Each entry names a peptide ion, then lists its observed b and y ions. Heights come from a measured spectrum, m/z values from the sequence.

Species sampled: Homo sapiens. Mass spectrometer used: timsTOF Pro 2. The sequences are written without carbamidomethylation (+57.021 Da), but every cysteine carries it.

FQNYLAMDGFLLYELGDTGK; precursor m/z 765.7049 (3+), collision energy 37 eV
[
305.1819 (28) = y3
390.1772 (35) = b3
420.2089 (72) = y4
477.2303 (92) = y5
553.2405 (36) = b4
554.7979 (26) = y10++
590.3144 (78) = y6
666.3246 (56) = b5
714.3563 (32) = y13++
719.3570 (59) = y7
737.3617 (33) = b6
815.3951 (17) = y15++
868.4022 (69) = b7
882.4203 (100) = y8
995.5044 (67) = y9
1040.4506 (29) = b9
1108.5885 (41) = y10
1187.5190 (32) = b10
1255.6569 (7) = y11
1300.6030 (17) = b11
1312.6783 (24) = y12
]

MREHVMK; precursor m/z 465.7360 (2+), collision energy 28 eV
[
278.1533 (100) = y2
288.1489 (13) = b2
417.1915 (92) = b3
514.2806 (32) = y4
554.2504 (53) = b4
653.3188 (42) = b5
784.3593 (12) = b6
]

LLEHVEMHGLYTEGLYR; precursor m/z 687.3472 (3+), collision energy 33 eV
[
356.2180 (46) = b3
369.6927 (66) = y6++
451.2664 (58) = y3
493.2769 (34) = b4
495.2473 (100) = b8++
508.2878 (8) = y4
523.7581 (86) = b9++
580.3000 (64) = b10++
592.3453 (34) = b5
604.8066 (42) = y10++
637.3304 (22) = y5
661.8317 (33) = b11++
670.3268 (24) = y11++
721.3879 (65) = b6
734.8481 (18) = y12++
738.3781 (56) = y6
784.3823 (36) = y13++
852.4284 (11) = b7
852.9117 (46) = y14++
901.4414 (63) = y7
943.4613 (19) = b16++
973.9751 (58) = y16++
1014.5255 (21) = y8
1046.5088 (21) = b9
1071.5470 (47) = y9
1159.5929 (31) = b10
1339.6464 (9) = y11
]

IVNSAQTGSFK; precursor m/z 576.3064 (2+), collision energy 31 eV
[
294.1812 (43) = y2
327.2027 (28) = b3
381.2133 (54) = y3
414.2347 (27) = b4
438.2347 (43) = y4
539.2824 (21) = y5
667.3409 (54) = y6
738.3781 (88) = y7
825.4101 (60) = y8
939.4531 (100) = y9
1038.5215 (10) = y10
]

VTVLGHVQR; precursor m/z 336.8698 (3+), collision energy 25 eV
[
303.1775 (100) = y2
402.2459 (12) = y3
539.3049 (48) = y4
596.3263 (12) = y5
709.4104 (38) = y6
]

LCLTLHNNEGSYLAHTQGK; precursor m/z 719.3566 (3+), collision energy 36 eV
[
204.1343 (10) = y2
274.1220 (64) = b2
285.6534 (33) = y5++
332.1928 (87) = y3
433.2405 (81) = y4
459.2456 (29) = y8++
488.2537 (67) = b4
502.7616 (51) = y9++
531.2723 (23) = y10++
548.2662 (31) = b9++
570.2994 (88) = y5
576.7770 (21) = b10++
595.7936 (28) = y11++
641.3365 (100) = y6
652.8151 (23) = y12++
701.8246 (48) = b12++
738.3967 (41) = b6
754.4206 (47) = y7
758.3666 (10) = b13++
778.3660 (35) = y14++
793.8852 (12) = b14++
852.4396 (27) = b7
885.4319 (14) = y16++
912.9385 (42) = b16++
917.4839 (52) = y8
941.9739 (11) = y17++
966.4825 (28) = b8
1004.5160 (32) = y9
1005.4785 (27) = b18++
1021.9893 (57) = y18++
1061.5375 (57) = y10
1152.5466 (23) = b10
1239.5786 (35) = b11
1402.6420 (20) = b12
1515.7261 (56) = b13
]

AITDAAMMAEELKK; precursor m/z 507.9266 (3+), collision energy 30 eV
[
388.2918 (100) = y3
472.2402 (11) = b5
517.3344 (66) = y4
543.2773 (44) = b6
618.8018 (77) = y11++
717.4141 (47) = y6
848.4546 (26) = y7
979.4951 (49) = y8
1050.5322 (52) = y9
]

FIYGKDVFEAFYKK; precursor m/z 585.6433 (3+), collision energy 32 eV
[
261.1598 (48) = b2
275.2078 (75) = y2
438.2711 (26) = y3
585.3395 (22) = y4
637.8426 (35) = y10++
656.3766 (11) = y5
666.3533 (14) = y11++
747.8850 (70) = y12++
785.4192 (41) = y6
932.4876 (26) = y7
1031.5560 (100) = y8
1146.5830 (28) = y9
1170.5830 (80) = b10
1331.6995 (27) = y11
]

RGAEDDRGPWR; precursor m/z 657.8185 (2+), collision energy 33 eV
[
414.2096 (59) = b4
515.2725 (50) = y4
529.2365 (100) = b5
644.2634 (57) = b6
671.3736 (57) = y5
786.4006 (81) = y6
1140.5181 (21) = b10
1158.5287 (11) = y10
]